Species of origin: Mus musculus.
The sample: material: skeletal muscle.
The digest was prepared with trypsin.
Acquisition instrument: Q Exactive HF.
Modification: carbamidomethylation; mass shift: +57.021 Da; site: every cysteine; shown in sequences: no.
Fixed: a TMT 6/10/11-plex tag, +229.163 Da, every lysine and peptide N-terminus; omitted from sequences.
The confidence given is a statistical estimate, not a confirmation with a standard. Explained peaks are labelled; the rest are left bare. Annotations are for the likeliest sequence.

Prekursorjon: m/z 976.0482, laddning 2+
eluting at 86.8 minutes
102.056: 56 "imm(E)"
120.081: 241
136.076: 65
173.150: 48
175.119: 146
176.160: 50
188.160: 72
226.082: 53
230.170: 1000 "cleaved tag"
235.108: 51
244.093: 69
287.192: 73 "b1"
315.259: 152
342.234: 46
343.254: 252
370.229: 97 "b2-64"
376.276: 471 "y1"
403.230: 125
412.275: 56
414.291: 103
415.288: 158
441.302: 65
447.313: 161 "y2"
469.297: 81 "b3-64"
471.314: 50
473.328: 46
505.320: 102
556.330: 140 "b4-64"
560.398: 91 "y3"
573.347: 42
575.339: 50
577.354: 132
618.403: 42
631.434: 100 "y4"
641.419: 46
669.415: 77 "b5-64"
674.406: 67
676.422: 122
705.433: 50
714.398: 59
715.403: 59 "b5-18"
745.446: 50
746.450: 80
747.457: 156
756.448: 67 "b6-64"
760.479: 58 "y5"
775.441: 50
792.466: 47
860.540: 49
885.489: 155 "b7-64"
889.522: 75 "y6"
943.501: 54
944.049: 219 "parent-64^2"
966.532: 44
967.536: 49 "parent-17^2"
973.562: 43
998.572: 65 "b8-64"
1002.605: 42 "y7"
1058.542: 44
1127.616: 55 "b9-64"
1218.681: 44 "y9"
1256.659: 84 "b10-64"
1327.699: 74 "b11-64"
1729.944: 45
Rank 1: GM[Oxidation]VSLSEIEEALAK, 99%
Chemical formula: C79[13C]8H149N17[15N]2O28S
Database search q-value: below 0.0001
Source protein: Microtubule-associated protein 4 (Map4, P27546)
Residues: 378-391
Species: Mus musculus
Precursor neutral mass: 1950.082 Da